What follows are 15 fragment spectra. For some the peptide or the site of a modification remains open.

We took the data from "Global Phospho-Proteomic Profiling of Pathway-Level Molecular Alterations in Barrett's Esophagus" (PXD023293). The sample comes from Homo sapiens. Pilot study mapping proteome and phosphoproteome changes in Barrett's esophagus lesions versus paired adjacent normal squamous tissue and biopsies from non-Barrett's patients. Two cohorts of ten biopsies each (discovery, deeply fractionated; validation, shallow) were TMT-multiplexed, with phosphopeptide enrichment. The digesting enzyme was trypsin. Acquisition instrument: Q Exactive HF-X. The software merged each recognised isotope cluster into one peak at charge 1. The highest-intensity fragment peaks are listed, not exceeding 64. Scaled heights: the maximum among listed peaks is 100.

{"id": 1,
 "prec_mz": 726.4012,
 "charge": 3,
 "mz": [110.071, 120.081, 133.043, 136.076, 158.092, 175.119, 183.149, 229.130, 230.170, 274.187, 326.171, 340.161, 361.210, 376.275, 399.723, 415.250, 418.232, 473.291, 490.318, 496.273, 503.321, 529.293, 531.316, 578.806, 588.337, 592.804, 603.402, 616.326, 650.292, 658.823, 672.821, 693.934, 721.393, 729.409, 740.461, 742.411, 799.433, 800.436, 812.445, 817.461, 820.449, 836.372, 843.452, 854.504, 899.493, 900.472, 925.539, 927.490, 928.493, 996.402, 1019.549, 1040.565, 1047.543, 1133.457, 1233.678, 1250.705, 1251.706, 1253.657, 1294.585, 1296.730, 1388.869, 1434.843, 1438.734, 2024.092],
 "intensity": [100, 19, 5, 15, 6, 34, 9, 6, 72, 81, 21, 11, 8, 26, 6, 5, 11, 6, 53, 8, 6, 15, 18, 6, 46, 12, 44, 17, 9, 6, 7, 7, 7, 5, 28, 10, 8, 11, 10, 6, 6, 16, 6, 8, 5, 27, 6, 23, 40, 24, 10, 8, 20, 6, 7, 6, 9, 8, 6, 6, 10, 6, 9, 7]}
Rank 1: [+229.1629]-MGLGPGGQPIDANHLNK[+229.1629]
Est. probability: 0.99
Mods: a TMT 6/10/11-plex tag on the N-terminus and a TMT 6/10/11-plex tag on K17; Monoisotopic mass: 2176.1829 Da; Share of listed intensity explained: 51%; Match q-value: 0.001; Observed mass: 2176.182 Da
Assigned peaks: 376.275 [y1]; 490.318 [y2]; 603.402 [y3]; 740.461 [y4]; 854.504 [y5]; 925.539 [y6]; 1040.565 [y7]; 1250.705 [y9]; 361.210 [b1]; 418.232 [b2]; 531.316 [b3]; 588.337 [b4]; 742.411 [b6]; 799.433 [b7]; 927.490 [b8]; 473.291 [y2-NH3]; 1233.678 [y9-NH3]; 503.321 [a3]; 899.493 [a8]; 326.171 [internal PID]; 340.161 [internal PGGQ]; 110.071 [H immonium]; 230.170 [cleaved tag]; 1251.706 [y9 M+1]

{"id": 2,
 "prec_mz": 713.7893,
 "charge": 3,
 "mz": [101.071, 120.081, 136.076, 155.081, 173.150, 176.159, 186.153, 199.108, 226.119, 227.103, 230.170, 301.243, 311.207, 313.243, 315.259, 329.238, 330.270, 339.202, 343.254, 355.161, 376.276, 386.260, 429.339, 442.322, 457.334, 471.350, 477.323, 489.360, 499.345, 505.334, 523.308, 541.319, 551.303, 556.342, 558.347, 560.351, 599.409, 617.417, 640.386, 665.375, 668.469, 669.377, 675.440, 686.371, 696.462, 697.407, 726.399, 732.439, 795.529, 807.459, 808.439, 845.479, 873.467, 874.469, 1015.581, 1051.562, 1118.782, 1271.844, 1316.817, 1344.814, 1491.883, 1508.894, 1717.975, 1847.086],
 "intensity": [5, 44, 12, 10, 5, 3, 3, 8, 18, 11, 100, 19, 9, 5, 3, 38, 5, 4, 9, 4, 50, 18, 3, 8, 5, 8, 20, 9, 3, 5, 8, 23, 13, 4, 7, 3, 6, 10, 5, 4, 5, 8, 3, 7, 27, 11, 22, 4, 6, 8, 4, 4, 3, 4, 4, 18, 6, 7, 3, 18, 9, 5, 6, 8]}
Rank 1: [+229.1629]-LVPMPTPGLTLGK[+229.1629]K[+229.1629]
Est. probability: 0.40
Runners-up: something unlisted [0.60]
Observed mass: 2138.346 Da
Assigned peaks: 376.276 [y1]; 1271.844 [y8]; 343.254 [b1]; 442.322 [b2]; 315.259 [a1]; 230.170 [cleaved tag]

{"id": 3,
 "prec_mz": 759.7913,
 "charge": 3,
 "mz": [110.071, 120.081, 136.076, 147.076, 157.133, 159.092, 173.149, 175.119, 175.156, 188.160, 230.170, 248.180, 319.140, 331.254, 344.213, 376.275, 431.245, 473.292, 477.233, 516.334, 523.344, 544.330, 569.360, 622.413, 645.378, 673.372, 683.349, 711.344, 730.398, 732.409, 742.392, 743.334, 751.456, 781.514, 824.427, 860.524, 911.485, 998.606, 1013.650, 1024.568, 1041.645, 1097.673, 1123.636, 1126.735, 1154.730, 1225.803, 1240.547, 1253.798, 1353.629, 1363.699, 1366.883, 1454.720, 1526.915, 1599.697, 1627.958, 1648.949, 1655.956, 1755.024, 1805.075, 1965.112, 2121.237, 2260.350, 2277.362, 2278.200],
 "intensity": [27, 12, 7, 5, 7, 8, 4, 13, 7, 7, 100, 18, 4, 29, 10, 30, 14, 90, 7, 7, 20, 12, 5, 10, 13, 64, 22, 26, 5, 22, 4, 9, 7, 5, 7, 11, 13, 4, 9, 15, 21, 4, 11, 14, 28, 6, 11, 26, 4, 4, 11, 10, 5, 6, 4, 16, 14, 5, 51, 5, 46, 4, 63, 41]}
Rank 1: K[+229.1629]DPNK[+229.1629]LVLC[+57.0215]EVFK[+229.1629]
Est. probability: 0.90
Runners-up: [+229.1629]-KDPNK[+229.1629]LVLC[+57.0215]EVFK[+229.1629] [0.05]
The peaks do not settle the modification site.
Mods: a TMT 6/10/11-plex tag on K1, a TMT 6/10/11-plex tag on K5, carbamidomethylation on C9 and a TMT 6/10/11-plex tag on K13; Monoisotopic mass: 2276.3535 Da; Share of listed intensity explained: 52%; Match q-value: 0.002; Observed mass: 2276.352 Da
Assigned peaks under the best match: 376.275 [y1]; 523.344 [y2]; 622.413 [y3]; 751.456 [y4]; 911.485 [y5]; 1024.568 [y6]; 1123.636 [y7]; 1805.075 [y11]; 473.292 [b2]; 1041.645 [b5]; 1154.730 [b6]; 1253.798 [b7]; 1366.883 [b8]; 1526.915 [b9]; 1655.956 [b10]; 1755.024 [b11]; 569.360 [b6-NH3++]; 1013.650 [a5]; 1126.735 [a6]; 1225.803 [a7]; 1627.958 [a10]; 2277.362 [precursor]; 781.514 [internal PNK[+229.1629]LV]; 120.081 [F immonium]; 230.170 [cleaved tag]

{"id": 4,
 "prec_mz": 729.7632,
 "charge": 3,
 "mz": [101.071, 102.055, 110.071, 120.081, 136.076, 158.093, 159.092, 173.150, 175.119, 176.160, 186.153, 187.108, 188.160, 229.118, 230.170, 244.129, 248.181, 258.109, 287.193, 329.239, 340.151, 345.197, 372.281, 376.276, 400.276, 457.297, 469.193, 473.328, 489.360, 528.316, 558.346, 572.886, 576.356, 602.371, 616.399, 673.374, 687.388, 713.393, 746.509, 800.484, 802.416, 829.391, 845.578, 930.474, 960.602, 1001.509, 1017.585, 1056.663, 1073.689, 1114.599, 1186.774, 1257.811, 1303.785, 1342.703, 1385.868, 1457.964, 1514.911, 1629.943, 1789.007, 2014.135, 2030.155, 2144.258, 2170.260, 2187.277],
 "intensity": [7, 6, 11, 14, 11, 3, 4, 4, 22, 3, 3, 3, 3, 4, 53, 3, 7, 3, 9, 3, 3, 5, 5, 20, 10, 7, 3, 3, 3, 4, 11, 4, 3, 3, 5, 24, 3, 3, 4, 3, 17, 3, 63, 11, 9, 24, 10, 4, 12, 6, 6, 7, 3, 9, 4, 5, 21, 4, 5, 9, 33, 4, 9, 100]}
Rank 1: [+229.1629]-GIGTN[+0.9840]EQAIIDVLTK[+229.1629]R
Est. probability: 0.99
Mods: a TMT 6/10/11-plex tag on the N-terminus, deamidation on N5 and a TMT 6/10/11-plex tag on K15; Monoisotopic mass: 2186.2676 Da; Share of listed intensity explained: 69%; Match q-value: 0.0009; Observed mass: 2186.268 Da
Assigned peaks: 175.119 [y1]; 746.509 [y4]; 845.578 [y5]; 960.602 [y6]; 1073.689 [y7]; 1186.774 [y8]; 1257.811 [y9]; 1385.868 [y10]; 1514.911 [y11]; 1629.943 [y12]; 287.193 [b1]; 400.276 [b2]; 457.297 [b3]; 558.346 [b4]; 673.374 [b5]; 802.416 [b6]; 930.474 [b7]; 1001.509 [b8]; 1114.599 [b9]; 1342.703 [b11]; 158.093 [y1-NH3]; 616.399 [y3-NH3]; 1056.663 [y7-NH3]; 372.281 [a2]; 2187.277 [precursor]; 229.118 [internal ID]; 258.109 [internal EQ]; 101.071 [Q immonium]; 102.055 [E immonium]; 230.170 [cleaved tag]

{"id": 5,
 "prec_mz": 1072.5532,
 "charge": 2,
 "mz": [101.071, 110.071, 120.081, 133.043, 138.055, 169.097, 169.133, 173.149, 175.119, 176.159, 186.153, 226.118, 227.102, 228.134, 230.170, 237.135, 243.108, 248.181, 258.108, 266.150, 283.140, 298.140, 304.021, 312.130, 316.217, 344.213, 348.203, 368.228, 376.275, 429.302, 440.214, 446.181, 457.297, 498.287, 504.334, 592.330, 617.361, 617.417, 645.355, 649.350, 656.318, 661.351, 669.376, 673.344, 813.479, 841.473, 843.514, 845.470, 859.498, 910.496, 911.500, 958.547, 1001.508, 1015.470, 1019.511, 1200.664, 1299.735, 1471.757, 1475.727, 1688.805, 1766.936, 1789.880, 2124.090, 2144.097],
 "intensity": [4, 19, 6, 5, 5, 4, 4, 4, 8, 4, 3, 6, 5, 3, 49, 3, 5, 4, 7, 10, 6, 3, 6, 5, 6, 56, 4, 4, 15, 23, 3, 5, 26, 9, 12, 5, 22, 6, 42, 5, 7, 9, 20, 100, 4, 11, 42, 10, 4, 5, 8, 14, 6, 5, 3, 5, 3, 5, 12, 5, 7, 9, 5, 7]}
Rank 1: [+229.1629]-NIPN[+0.9840]GLQEFLDPLC[+57.0215]QR
Est. probability: 0.60
Runners-up: something unlisted [0.40]
Observed mass: 2143.092 Da
Assigned peaks: 175.119 [y1]; 673.344 [y5]; 1475.727 [y12]; 344.213 [b1]; 457.297 [b2]; 669.376 [b4]; 1471.757 [b11]; 446.181 [y3-NH3]; 656.318 [y5-NH3]; 316.217 [a1]; 429.302 [a2]; 2144.097 [precursor]; 101.071 [Q immonium]; 120.081 [F immonium]; 133.043 [C(cam) immonium]; 230.170 [cleaved tag]

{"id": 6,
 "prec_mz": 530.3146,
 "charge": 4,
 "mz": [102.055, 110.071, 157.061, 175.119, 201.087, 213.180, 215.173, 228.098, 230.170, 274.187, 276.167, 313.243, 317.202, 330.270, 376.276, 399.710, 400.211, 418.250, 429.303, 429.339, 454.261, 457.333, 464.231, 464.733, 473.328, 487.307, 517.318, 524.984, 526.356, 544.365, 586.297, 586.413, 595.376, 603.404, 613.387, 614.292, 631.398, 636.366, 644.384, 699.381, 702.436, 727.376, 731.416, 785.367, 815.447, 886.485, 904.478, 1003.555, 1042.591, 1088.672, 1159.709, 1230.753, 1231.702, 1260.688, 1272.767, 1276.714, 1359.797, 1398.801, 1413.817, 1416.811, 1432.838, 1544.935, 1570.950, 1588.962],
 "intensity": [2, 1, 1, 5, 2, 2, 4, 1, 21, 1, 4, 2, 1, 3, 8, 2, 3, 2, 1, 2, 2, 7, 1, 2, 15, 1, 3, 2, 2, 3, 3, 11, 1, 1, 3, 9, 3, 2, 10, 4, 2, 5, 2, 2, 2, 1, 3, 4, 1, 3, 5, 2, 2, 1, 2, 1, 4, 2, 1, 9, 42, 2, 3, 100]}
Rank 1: K[+229.1629]VSSAEGAAK[+229.1629]EEPK[+229.1629]
Est. probability: 0.75
Runners-up: [+229.1629]-KVSSAEGAAK[+229.1629]EEPK[+229.1629] [0.20]
The peaks do not settle the modification site.
Observed mass: 2117.229 Da
Assigned peaks under the best match: 376.276 [y1]; 473.328 [y2]; 731.416 [y4]; 1088.672 [y5]; 1159.709 [y6]; 1230.753 [y7]; 644.384 [y8++]; 1416.811 [y9]; 457.333 [b2]; 544.365 [b3]; 631.398 [b4]; 702.436 [b5]; 1398.801 [y9-H2O]; 526.356 [b3-H2O]; 613.387 [b4-H2O]; 330.270 [a1]; 429.339 [a2]; 603.404 [a4]; 102.055 [E immonium]; 230.170 [cleaved tag]

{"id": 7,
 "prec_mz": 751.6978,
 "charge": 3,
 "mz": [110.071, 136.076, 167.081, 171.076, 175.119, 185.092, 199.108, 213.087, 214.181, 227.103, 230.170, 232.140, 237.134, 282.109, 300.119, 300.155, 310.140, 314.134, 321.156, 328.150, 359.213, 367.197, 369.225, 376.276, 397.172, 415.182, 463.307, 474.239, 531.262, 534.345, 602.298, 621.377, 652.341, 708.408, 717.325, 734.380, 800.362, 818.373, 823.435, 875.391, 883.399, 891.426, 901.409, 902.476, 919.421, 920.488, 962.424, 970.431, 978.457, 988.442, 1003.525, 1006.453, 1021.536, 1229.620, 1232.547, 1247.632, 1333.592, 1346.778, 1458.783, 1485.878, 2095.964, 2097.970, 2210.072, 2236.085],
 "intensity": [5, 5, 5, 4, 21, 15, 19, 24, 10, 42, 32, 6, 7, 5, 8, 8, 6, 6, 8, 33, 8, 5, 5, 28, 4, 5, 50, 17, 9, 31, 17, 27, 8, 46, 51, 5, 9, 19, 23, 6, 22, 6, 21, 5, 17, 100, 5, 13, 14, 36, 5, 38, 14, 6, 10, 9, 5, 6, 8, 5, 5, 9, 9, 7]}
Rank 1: [+229.1629]-EDGADTTSPETPDSSASK[+229.1629]
Est. probability: 0.99
Mods: a TMT 6/10/11-plex tag on the N-terminus and a TMT 6/10/11-plex tag on K18; Monoisotopic mass: 2252.0698 Da; Share of listed intensity explained: 81%; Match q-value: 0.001; Observed mass: 2252.072 Da
Assigned peaks: 376.276 [y1]; 463.307 [y2]; 534.345 [y3]; 621.377 [y4]; 708.408 [y5]; 823.435 [y6]; 920.488 [y7]; 1021.536 [y8]; 1247.632 [y10]; 359.213 [b1]; 474.239 [b2]; 531.262 [b3]; 602.298 [b4]; 717.325 [b5]; 818.373 [b6]; 919.421 [b7]; 1006.453 [b8]; 1232.547 [b10]; 1333.592 [b11]; 902.476 [y7-H2O]; 1003.525 [y8-H2O]; 1229.620 [y10-H2O]; 800.362 [b6-H2O]; 901.409 [b7-H2O]; 988.442 [b8-H2O]; 891.426 [a7]; 978.457 [a8]; 167.081 [internal SP-H2O]; 185.092 [internal SP]; 199.108 [internal TP]; 213.087 [internal PD]; 227.103 [internal PE]; 282.109 [internal PDS-H2O]; 300.119 [internal PDS]; 310.140 [internal PET-H2O]; 314.134 [internal SPE]; 328.150 [internal PET]; 415.182 [internal TSPE]; 230.170 [cleaved tag]

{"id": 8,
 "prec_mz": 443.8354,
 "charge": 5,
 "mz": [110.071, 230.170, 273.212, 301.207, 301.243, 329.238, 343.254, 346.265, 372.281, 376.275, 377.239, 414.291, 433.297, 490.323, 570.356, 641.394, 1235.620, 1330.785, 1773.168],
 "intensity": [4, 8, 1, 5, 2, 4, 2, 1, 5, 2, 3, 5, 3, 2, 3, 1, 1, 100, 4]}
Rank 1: [+229.1629]-ALLNN[+0.9840]SHYYHMAHGK[+229.1629]
Est. probability: 0.50
Runners-up: [+229.1629]-ALLN[+0.9840]NSHYYHMAHGK[+229.1629] [0.45]
The peaks do not settle the modification site.
Observed mass: 2214.141 Da
Assigned peaks under the best match: 376.275 [y1]; 433.297 [y2]; 570.356 [y3]; 641.394 [y4]; 1235.620 [y8]; 301.207 [b1]; 414.291 [b2]; 273.212 [a1]; 110.071 [H immonium]; 230.170 [cleaved tag]

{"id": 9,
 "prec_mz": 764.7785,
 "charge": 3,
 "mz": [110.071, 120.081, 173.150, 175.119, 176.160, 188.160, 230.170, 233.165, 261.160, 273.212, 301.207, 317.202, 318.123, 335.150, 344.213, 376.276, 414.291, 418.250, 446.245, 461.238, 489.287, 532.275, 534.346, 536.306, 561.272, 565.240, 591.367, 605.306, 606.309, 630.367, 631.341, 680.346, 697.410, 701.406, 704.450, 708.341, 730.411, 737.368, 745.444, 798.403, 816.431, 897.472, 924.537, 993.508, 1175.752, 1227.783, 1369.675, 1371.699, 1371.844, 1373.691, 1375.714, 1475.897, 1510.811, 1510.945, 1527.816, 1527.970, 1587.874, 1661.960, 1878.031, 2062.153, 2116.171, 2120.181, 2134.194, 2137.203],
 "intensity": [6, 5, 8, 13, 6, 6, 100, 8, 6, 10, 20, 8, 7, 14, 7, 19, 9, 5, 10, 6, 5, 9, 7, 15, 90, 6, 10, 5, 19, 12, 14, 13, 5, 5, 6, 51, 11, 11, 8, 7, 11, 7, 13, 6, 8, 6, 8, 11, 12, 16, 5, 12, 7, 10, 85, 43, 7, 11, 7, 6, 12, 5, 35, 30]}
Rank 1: [+229.1629]-ALTDADNSVNK[+229.1629]LTNK[+229.1629] as its M+1 isotope
Est. probability: 0.99
Mods: a TMT 6/10/11-plex tag on the N-terminus, a TMT 6/10/11-plex tag on K11 and a TMT 6/10/11-plex tag on K15; Monoisotopic mass: 2290.3101 Da; Share of listed intensity explained: 27%; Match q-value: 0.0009; Observed mass: 2291.314 Da (M+1 peak)
Assigned peaks: 376.276 [y1]; 591.367 [y3]; 704.450 [y4]; 1175.752 [y6]; 1475.897 [y9]; 1661.960 [y11]; 1878.031 [y13]; 301.207 [b1]; 414.291 [b2]; 630.367 [b4]; 701.406 [b5]; 816.431 [b6]; 1587.874 [b11]; 344.213 [y4-NH3++]; 273.212 [a1]; 230.170 [cleaved tag]

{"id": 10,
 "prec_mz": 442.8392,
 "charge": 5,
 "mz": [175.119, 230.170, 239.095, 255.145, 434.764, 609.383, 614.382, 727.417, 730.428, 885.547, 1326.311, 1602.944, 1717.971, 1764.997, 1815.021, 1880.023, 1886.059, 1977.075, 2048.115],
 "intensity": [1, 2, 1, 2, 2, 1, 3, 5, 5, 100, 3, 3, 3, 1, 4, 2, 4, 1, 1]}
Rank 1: [+229.1629]-ADVVPQQADPEFPRASPR as its M+1 isotope
Est. probability: 0.60
Runners-up: something unlisted [0.40]
Observed mass: 2209.160 Da (M+1 peak)
Assigned peaks: 175.119 [y1]; 614.382 [b4]; 255.145 [y2-NH3]; 230.170 [cleaved tag]

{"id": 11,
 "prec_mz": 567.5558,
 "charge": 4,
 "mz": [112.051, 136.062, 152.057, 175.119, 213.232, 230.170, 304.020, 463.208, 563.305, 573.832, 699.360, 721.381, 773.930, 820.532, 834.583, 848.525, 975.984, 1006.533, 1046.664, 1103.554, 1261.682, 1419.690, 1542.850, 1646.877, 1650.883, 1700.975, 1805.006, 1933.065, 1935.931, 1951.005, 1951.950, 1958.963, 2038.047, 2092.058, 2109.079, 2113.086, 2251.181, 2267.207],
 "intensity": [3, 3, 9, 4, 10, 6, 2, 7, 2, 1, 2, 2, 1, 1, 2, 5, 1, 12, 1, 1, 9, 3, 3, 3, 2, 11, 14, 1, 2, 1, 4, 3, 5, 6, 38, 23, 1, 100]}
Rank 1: [+229.1629]-SSSK[+229.1629]PSNN[+0.9840]AK[+229.1629]DQC[+57.0215]R
Est. probability: 0.85
Runners-up: [+229.1629]-SSSK[+229.1629]PSN[+0.9840]NAK[+229.1629]DQC[+57.0215]R [0.10]
The peaks do not settle the modification site.
Mods: a TMT 6/10/11-plex tag on the N-terminus, a TMT 6/10/11-plex tag on K4, deamidation on N8, a TMT 6/10/11-plex tag on K10 and carbamidomethylation on C13; Monoisotopic mass: 2266.1944 Da; Share of listed intensity explained: 55%; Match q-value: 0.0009; Observed mass: 2266.194 Da
Assigned peaks under the best match: 175.119 [y1]; 463.208 [y3]; 1006.533 [y6]; 1419.690 [y10]; 1951.005 [y13]; 848.525 [b4]; 573.832 [b7++]; 1261.682 [b8]; 1805.006 [b11]; 1933.065 [b12]; 1103.554 [y7-H2O]; 820.532 [a4]; 563.305 [precursor-NH3++++]; 2267.207 [precursor]; 230.170 [cleaved tag]

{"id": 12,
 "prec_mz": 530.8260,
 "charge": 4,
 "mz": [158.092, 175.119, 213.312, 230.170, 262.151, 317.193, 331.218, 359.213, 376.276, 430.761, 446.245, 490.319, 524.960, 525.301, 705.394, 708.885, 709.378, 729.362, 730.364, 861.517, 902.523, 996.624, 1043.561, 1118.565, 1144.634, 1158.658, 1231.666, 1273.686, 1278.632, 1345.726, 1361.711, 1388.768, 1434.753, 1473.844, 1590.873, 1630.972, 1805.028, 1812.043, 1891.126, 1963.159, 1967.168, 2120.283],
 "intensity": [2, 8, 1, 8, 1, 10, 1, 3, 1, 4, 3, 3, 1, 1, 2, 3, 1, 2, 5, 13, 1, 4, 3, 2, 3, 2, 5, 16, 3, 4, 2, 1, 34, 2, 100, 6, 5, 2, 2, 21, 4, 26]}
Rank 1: [+229.1629]-ESLENK[+229.1629]K[+229.1629]NNK[+229.1629]
Est. probability: 0.30
Runners-up: [+229.1629]-AASSSK[+229.1629]APK[+229.1629]N[+0.9840]GGK[+229.1629] [0.15]; something unlisted [0.55]
More than one peptide fits the precursor and some of the fragments.
Observed mass: 2119.275 Da
Assigned peaks under the best match: 376.276 [y1]; 490.319 [y2]; 359.213 [b1]; 446.245 [b2]; 1630.972 [b8]; 331.218 [a1]; 2120.283 [precursor]; 230.170 [cleaved tag]

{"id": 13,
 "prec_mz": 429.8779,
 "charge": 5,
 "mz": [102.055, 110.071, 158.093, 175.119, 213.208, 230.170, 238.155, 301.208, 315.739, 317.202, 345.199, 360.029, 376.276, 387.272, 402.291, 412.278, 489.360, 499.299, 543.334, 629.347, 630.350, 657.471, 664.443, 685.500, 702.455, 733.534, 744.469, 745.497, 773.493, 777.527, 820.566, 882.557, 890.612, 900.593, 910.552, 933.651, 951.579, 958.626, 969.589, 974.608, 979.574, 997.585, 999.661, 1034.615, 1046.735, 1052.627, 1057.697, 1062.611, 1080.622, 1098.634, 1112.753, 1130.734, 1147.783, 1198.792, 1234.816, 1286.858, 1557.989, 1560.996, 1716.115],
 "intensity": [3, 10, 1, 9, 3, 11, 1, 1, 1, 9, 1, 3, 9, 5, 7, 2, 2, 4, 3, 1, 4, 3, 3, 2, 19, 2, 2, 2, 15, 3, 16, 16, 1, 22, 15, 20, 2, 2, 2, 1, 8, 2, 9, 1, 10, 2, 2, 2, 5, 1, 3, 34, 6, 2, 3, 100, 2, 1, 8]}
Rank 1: [+229.1629]-K[+229.1629]DAHSTLLSK[+229.1629]K[+229.1629] as its M+1 isotope
Est. probability: 0.99
Mods: a TMT 6/10/11-plex tag on the N-terminus, a TMT 6/10/11-plex tag on K1, a TMT 6/10/11-plex tag on K10 and a TMT 6/10/11-plex tag on K11; Monoisotopic mass: 2143.3500 Da; Share of listed intensity explained: 40%; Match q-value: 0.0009; Observed mass: 2144.353 Da (M+1 peak)
Assigned peaks: 376.276 [y1]; 733.534 [y2]; 820.566 [y3]; 933.651 [y4]; 1046.735 [y5]; 1147.783 [y6]; 1234.816 [y7]; 412.278 [y7+++]; 702.455 [b2]; 773.493 [b3]; 910.552 [b4]; 997.585 [b5]; 499.299 [b5++]; 1098.634 [b6]; 979.574 [b5-H2O]; 1080.622 [b6-H2O]; 745.497 [a3]; 882.557 [a4]; 969.589 [a5]; 110.071 [H immonium]; 230.170 [cleaved tag]

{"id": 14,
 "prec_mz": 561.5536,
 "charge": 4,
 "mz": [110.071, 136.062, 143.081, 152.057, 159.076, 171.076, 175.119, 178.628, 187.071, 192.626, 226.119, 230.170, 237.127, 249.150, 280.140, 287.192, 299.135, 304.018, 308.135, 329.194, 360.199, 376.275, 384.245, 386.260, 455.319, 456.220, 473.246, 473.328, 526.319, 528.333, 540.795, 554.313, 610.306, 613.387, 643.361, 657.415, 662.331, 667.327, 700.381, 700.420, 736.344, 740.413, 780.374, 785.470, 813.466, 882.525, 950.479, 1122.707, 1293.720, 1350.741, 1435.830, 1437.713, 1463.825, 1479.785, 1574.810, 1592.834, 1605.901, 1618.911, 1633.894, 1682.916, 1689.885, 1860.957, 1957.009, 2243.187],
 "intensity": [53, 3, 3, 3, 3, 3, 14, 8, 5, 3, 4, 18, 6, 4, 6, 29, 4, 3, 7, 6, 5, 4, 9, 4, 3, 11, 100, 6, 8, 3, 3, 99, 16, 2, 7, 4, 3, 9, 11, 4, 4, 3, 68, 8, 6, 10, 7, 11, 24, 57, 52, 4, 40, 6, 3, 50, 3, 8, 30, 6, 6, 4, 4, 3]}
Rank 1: [+229.1629]-GPP[+15.9949]GPP[+15.9949]GK[+229.1629]DGLP[+15.9949]GHP[+15.9949]GQR
Est. probability: 0.75
Runners-up: something unlisted [0.25]
Observed mass: 2242.185 Da
Assigned peaks: 175.119 [y1]; 360.199 [y3]; 473.246 [y4]; 237.127 [y4++]; 610.306 [y5]; 667.327 [y6]; 780.374 [y7]; 950.479 [y9]; 1479.785 [y12]; 1592.834 [y13]; 1689.885 [y14]; 1957.009 [y17]; 287.192 [b1]; 384.245 [b2]; 554.313 [b4]; 1293.720 [b9]; 1350.741 [b10]; 1463.825 [b11]; 1633.894 [b13]; 456.220 [y4-NH3]; 1574.810 [y13-H2O]; 526.319 [a4]; 1435.830 [a11]; 1605.901 [a13]; 2243.187 [precursor]; 143.081 [internal P[+15.9949]G-CO]; 171.076 [internal P[+15.9949]G]; 299.135 [internal P[+15.9949]GQ]; 308.135 [internal P[+15.9949]GH]; 528.333 [internal P[+15.9949]GK[+229.1629]]; 643.361 [internal P[+15.9949]GK[+229.1629]D]; 700.381 [internal P[+15.9949]GK[+229.1629]DG]; 740.413 [internal PP[+15.9949]GK[+229.1629]D]; 813.466 [internal P[+15.9949]GK[+229.1629]DGL]; 110.071 [H immonium]; 230.170 [cleaved tag]

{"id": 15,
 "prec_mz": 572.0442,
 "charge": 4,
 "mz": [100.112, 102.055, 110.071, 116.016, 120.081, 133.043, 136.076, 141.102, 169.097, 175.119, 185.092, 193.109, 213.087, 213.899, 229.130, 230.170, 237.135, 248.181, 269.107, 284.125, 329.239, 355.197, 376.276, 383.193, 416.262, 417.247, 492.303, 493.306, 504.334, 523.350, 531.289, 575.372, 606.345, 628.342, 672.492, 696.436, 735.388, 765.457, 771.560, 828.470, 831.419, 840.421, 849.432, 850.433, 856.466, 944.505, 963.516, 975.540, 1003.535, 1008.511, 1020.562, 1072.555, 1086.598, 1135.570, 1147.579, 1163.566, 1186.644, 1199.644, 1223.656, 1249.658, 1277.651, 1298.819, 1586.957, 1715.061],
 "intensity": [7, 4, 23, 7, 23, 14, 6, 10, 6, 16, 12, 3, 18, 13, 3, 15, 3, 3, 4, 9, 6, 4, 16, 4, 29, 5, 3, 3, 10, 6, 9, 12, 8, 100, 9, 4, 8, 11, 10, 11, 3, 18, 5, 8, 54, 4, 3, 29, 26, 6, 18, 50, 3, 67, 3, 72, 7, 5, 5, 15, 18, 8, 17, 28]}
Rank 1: [+229.1629]-RAPAAC[+57.0215]FC[+57.0215]IPAPDPDAVAR as its M+1 isotope
Est. probability: 0.99
Mods: a TMT 6/10/11-plex tag on the N-terminus, carbamidomethylation on C6 and carbamidomethylation on C8; Monoisotopic mass: 2283.1455 Da; Share of listed intensity explained: 54%; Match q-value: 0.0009; Observed mass: 2284.148 Da (M+1 peak)
Assigned peaks: 175.119 [y1]; 416.262 [y4]; 531.289 [y5]; 628.342 [y6]; 840.421 [y8]; 1008.511 [y10]; 696.436 [b5]; 856.466 [b6]; 1003.535 [b7]; 1163.566 [b8]; 229.130 [y2-NH3]; 828.470 [a6]; 975.540 [a7]; 1135.570 [a8]; 284.125 [internal APD]; 383.193 [internal PDAV]; 120.081 [F immonium]; 133.043 [C(cam) immonium]; 230.170 [cleaved tag]